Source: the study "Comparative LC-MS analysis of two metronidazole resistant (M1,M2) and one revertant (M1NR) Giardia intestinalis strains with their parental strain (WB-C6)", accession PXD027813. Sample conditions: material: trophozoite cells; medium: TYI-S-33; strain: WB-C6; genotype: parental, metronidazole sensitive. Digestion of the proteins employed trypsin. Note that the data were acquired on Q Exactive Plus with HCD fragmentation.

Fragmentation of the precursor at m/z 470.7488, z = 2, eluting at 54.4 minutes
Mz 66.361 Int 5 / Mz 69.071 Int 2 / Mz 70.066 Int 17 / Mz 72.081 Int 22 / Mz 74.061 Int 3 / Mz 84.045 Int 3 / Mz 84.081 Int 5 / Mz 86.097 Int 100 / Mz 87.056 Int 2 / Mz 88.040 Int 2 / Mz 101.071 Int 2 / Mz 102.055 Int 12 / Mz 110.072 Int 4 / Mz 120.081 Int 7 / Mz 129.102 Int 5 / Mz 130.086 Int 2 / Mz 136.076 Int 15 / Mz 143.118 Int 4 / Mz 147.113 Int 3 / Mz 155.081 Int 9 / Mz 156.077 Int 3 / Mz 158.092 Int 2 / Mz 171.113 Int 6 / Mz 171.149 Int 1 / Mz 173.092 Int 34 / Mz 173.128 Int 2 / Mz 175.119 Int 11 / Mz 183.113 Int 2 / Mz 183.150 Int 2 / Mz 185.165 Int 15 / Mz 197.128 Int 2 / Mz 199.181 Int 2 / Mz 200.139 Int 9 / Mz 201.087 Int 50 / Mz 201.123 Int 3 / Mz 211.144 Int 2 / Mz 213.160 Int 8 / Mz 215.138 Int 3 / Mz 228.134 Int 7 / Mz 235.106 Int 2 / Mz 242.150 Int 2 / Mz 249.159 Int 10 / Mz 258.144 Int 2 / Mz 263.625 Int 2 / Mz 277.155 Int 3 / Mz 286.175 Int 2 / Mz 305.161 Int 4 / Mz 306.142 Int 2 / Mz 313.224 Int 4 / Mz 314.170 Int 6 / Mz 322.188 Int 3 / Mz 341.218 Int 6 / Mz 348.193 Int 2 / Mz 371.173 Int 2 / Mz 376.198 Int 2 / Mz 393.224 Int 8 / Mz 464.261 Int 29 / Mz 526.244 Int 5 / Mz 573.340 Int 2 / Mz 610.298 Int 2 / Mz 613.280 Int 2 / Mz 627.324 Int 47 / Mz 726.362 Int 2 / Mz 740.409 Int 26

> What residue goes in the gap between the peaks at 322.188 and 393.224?
The separation is 71.036, consistent with alanine (A) at residue mass 71.037.

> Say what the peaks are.
84.05 is imm. E-H2O, 86.10 is imm. L/I, 102.06 is imm. E, 120.08 is imm. F, 136.08 is imm. Y, 158.09 is y1-NH3, 173.09 is a2, 175.12 is y1, 201.09 is b2, 235.11 is internal YA, 249.16 is internal IY-CO, 277.16 is internal IY, 286.18 is a3, 305.16 is y2-NH3, 306.14 is internal YAA, 314.17 is b3, 322.19 is y2, 348.19 is internal IYA, 376.20 is y3-NH3, 393.22 is y3, 464.26 is y4, 610.30 is y5-NH3, 627.32 is y5, 740.41 is y6

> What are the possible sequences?
AEIYAAFR
Chance of being right: 99%
Not ruled out: none close